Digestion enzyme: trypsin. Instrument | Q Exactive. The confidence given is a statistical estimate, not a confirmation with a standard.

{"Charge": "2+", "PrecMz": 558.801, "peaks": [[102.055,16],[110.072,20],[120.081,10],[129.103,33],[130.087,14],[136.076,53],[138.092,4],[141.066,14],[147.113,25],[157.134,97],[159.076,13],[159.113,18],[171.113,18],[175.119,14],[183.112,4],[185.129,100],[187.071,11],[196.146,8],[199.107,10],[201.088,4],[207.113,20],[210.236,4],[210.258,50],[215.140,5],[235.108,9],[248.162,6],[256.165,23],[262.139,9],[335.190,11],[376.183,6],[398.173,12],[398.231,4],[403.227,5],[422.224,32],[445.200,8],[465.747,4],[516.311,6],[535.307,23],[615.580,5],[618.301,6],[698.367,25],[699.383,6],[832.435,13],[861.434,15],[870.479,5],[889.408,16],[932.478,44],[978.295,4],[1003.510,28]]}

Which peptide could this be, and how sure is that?
LAAYYISSTK
ID confidence: 99%

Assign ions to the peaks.
y1-H2O	129.103
y1-NH3	130.087
imm(Y)	136.076
y1	147.113
a2	157.134
b2	185.129
int AY-CO	207.113
int AY	235.108
y2	248.162
b3	256.165
y3	335.190
int AYY	398.173
y4	422.224
y5	535.307
y6	698.367
y7	861.434
y8	932.478
y9	1003.510